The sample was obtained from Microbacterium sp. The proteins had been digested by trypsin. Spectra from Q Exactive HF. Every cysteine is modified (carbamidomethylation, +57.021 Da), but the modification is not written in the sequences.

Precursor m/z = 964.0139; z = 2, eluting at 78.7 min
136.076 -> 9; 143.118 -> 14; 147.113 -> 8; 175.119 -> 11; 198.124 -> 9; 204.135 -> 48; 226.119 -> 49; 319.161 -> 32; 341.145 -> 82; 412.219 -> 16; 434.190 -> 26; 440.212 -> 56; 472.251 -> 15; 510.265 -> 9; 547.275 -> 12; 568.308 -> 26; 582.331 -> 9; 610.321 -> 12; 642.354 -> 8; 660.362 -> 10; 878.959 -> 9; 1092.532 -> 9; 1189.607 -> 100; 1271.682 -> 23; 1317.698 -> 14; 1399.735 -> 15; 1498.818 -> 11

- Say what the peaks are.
  143.12 a2 | 147.11 y1 | 198.12 internal PQ-28 | 204.14 y2 | 226.12 internal PQ | 319.16 y3 | 341.15 internal PQD | 434.19 y4 | 440.21 internal PQDV | 547.28 y5 | 568.31 internal PQDVK | 582.33 a6 | 610.32 b6 | 642.35 y6-18 | 660.36 y6 | 878.96 y16(2+) | 1189.61 y11 | 1317.70 y12 | 1399.74 y13-17

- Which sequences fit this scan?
  1. GLPQDVKPGDFLLIDDGK (confidence 99%)

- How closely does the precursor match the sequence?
  Calc. m/z 964.0122, error +1.8 ppm.